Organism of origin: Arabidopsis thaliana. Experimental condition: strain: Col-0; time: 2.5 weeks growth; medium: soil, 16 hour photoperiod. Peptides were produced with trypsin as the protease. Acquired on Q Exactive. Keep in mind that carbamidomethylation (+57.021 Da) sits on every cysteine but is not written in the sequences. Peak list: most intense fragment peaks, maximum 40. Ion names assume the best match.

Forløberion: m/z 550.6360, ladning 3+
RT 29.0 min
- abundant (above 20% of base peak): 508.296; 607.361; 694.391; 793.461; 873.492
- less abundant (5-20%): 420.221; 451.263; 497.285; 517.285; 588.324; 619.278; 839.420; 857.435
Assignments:
y3	451.26
y4	508.30
y5	607.36
y6	694.39
y7	793.46
b8	857.44
b8-18	839.42
b8-18^2	420.22
Candidate: LEKVDNGTVSVGYIR
Confidence: strong
Not ruled out: n/a
Elemental formula: C72H120N20O24; Calculated mass: 1648.8784 Da; Mass error: +4.7 ppm; Matched intensity: 84%; Bonds covered: 5 of 14; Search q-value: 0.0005; Observed mass: 1648.886 Da; Order not fixed by the main ion series: L1-T8, Y13-R15